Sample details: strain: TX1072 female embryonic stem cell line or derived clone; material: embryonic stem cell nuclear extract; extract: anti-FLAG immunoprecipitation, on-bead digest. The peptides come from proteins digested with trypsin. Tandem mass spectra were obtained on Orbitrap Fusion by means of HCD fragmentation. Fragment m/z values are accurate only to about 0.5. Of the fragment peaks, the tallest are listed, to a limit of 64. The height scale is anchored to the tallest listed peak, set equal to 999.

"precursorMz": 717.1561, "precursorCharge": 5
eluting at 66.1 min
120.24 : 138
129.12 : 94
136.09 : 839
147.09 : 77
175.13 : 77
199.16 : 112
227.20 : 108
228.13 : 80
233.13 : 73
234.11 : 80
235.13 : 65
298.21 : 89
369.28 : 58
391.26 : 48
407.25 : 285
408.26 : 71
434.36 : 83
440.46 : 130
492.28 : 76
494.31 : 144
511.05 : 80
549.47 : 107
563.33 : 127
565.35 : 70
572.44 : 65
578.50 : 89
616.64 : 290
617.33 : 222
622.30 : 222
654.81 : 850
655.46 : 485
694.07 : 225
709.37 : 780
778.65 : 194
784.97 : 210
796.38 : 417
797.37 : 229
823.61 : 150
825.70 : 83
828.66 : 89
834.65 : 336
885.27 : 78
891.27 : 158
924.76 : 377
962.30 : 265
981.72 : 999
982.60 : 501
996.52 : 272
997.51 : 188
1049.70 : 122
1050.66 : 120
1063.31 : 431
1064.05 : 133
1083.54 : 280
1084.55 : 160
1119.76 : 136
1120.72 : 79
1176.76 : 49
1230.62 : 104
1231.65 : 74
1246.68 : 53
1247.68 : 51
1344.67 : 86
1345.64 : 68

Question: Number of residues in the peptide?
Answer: Residue count: 33.

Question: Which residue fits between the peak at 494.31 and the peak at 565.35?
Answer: The peaks are 71.04 apart, matching alanine (A) with residue mass 71.04.

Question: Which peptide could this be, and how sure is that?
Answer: RGQLGEKDLPHSLVDSDNYLNFSSLSSGASPYK [high, 99%]

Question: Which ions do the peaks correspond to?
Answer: y1 (147.09), y3 (407.25), y4 (494.31), y5 (565.35), y6 (622.30), y7 (709.37), y8 (796.38), y10 (996.52), y11 (1083.54), y12 (1230.62), y13 (1344.67), b15++ (823.61), b16+++ (578.50), b17++ (924.76), b18++ (981.72), b18+++ (654.81), b19++ (1063.31), b20++ (1119.76), b21++ (1176.76), b21+++ (784.97), a1 or y1-H2O (129.12), b11++ or b17+++ (616.64), immonium Y (136.09), y3 M+1 (408.26), y8 M+1 (797.37), y11 M+1 (1084.55), y13 M+1 (1345.64)

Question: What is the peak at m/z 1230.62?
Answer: The peak at m/z 1230.62 is assigned to y12, which represents the last 12 residues (FSSLSSGASPYK), charge 1+.

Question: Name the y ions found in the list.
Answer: y1, y3, y4, y5, y6, y7, y8, y10, y11, y12 and y13.

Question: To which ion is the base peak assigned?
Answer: m/z 981.72 = b18++; the first 18 residues (RGQLGEKDLPHSLVDSDN), charge 2+.

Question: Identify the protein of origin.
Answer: Pleckstrin homology-like domain family B member 2 (Phldb2, Q8K1N2), residues 282 to 314.